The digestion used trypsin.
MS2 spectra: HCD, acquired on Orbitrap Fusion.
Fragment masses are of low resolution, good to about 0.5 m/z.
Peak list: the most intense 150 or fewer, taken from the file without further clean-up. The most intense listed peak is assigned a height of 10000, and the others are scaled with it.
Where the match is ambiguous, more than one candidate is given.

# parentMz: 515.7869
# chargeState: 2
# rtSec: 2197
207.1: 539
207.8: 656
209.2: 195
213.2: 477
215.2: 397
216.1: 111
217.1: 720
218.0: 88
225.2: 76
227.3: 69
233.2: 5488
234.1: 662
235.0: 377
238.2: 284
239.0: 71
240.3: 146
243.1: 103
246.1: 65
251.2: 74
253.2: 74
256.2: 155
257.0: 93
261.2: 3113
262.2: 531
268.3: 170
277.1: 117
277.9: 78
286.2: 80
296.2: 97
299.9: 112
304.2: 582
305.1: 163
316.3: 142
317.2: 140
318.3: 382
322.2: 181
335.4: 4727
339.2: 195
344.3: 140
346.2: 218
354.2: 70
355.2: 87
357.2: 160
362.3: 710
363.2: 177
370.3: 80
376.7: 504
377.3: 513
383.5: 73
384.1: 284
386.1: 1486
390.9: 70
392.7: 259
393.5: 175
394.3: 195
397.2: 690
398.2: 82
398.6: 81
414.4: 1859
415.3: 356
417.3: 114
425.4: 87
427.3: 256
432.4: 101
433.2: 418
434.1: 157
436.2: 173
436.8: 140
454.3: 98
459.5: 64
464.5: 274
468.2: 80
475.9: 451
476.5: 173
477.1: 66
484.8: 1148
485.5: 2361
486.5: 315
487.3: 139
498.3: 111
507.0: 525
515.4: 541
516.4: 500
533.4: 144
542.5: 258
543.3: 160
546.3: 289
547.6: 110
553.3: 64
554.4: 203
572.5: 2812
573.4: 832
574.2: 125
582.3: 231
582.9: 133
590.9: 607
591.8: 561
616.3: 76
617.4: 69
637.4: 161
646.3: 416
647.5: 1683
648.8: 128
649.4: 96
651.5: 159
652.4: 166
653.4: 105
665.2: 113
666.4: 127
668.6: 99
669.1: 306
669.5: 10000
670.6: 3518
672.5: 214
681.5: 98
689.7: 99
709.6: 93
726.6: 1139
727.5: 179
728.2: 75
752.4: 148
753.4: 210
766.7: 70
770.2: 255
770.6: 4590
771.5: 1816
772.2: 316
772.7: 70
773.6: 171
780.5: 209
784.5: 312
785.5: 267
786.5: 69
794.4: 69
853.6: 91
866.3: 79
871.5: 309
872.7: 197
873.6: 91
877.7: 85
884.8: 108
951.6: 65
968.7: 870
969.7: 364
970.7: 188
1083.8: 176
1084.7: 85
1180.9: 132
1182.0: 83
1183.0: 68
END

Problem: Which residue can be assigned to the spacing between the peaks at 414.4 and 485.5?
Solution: For a gap of 71.1, the match is alanine (A), with residue mass 71.0.

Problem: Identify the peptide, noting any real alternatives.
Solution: FITPSAPAAR - 0.99

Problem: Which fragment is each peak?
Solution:
233.2: a2
261.2: b2
335.4: y7++
362.3: b3
363.2: b3 iso1
386.1: y8++
397.2: y4-NH3
398.2: y4-NH3 iso1
414.4: y4
415.3: y4 iso1
485.5: y5
486.5: y5 iso1
507.0: precursor-H2O++
546.3: b5
554.4: y6-H2O
572.5: y6
573.4: y6 iso1
669.5: y7
670.6: y7 iso1
753.4: y8-NH3
770.6: y8
771.5: y8 iso1

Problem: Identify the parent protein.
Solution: HPP transmembrane region domain-containing protein (Q8LAK4), residues 136 to 145; the same sequence is also encoded elsewhere (other genes: 3).